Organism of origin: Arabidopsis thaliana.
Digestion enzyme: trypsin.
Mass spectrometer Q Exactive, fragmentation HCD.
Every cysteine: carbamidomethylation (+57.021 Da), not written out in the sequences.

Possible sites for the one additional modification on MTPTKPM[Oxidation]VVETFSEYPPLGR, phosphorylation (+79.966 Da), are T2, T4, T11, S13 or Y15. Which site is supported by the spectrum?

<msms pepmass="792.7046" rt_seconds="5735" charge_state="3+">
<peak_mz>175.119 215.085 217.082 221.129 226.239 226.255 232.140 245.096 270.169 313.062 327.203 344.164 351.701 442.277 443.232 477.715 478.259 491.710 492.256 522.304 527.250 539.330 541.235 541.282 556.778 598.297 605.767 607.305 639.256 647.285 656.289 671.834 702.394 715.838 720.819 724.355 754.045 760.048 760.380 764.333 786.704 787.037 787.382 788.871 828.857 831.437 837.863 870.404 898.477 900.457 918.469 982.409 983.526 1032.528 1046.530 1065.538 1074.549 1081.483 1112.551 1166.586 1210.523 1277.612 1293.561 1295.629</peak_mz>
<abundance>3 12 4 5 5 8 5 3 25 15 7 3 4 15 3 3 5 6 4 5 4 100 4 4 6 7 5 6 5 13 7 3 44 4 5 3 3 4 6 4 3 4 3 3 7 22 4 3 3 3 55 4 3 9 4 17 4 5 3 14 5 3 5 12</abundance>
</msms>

Judged by b2 at 313.062 and y18(2+) at 1032.528, the fit is to T2 and not to T4. The assignment to T2 agrees with b2 at 313.062, y10 at 1166.586 and y11 at 1295.629, while the assignment to T11 does not. A fit to b2 at 313.062, y8 at 918.469 and y9 at 1065.538 is obtained with T2 and not with S13. The site is T2: MT[Phospho]PTKPM[Oxidation]VVETFSEYPPLGR.

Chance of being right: 0.99
Fragment matches: 175.119 is y1, 215.085 is b2-H3PO4, 217.082 is internal-SE, 232.140 is y2, 245.096 is internal-PM[Oxidation], 270.169 is y5(2+), 313.062 is b2, 327.203 is internal-PTK, 344.164 is internal-PM[Oxidation]V, 351.701 is y6(2+), 442.277 is y4, 443.232 is internal-PM[Oxidation]VV, 491.710 is b8(2+), 492.256 is b9-H3PO4(2+), 522.304 is y5-NH3, 539.330 is y5, 541.282 is b5-H3PO4, 556.778 is b10-H3PO4(2+), 605.767 is b10(2+), 607.305 is b11-H3PO4(2+), 639.256 is b5, 647.285 is b11-H2O(2+), 656.289 is b11(2+), 702.394 is y6, 720.819 is b12-H2O(2+), 724.355 is b13-H3PO4(2+), 760.048 is precursor-H3PO4(3+), 760.380 is precursor-H3PO4(3+) 13C, 764.333 is b13-H2O(2+), 786.704 is precursor-H2O(3+), 787.037 is precursor-NH3(3+), 788.871 is b14-H3PO4(2+), 828.857 is b14-H2O(2+), 831.437 is y7, 837.863 is b14(2+), 870.404 is b15-H3PO4(2+), 900.457 is y8-H2O, 918.469 is y8, 982.409 is b8, 1032.528 is y18(2+), 1065.538 is y9, 1081.483 is b9, 1112.551 is b10-H3PO4, 1166.586 is y10, 1210.523 is b10, 1277.612 is y11-H2O, 1293.561 is b11-H2O, 1295.629 is y11